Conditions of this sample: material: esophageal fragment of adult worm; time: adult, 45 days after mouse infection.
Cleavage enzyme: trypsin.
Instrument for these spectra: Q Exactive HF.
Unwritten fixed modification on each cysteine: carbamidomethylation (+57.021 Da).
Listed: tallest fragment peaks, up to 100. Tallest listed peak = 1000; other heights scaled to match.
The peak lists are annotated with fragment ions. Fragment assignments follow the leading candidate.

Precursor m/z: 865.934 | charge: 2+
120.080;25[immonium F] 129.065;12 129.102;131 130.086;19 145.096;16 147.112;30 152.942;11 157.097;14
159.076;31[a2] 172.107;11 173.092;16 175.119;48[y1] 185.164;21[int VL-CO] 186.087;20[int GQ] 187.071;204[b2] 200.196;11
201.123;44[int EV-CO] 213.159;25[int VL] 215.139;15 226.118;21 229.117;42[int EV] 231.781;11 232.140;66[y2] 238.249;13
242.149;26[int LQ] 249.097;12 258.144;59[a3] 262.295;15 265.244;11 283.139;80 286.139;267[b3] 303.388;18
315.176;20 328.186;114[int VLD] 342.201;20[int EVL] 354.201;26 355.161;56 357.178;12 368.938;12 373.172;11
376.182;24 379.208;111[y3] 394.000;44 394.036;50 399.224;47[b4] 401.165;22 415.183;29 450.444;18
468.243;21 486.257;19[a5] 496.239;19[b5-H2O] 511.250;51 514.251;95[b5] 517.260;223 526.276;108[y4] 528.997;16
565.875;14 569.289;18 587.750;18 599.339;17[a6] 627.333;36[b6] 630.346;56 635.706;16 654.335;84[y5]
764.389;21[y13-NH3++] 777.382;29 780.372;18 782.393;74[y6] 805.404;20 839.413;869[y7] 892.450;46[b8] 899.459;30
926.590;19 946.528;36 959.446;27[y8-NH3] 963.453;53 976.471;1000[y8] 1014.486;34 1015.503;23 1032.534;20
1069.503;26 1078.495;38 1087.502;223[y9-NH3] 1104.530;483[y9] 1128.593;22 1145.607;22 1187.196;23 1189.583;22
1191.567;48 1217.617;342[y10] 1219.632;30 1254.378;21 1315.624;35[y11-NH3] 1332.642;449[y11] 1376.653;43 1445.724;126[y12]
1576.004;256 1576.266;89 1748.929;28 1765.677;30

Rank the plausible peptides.
GEVLDLQHGQQFFGR
Assignment confidence: very high
Probable second peptide in the scan: TASPGQLDWM(ox)LPSGEK (2+, m/z 866.91): y1 at 147.112, b2 at 173.092, b4 at 357.178, y5 at 517.260, y6 at 630.346, y7 at 777.382, y8 at 963.453, y10 at 1191.567, y12 at 1376.653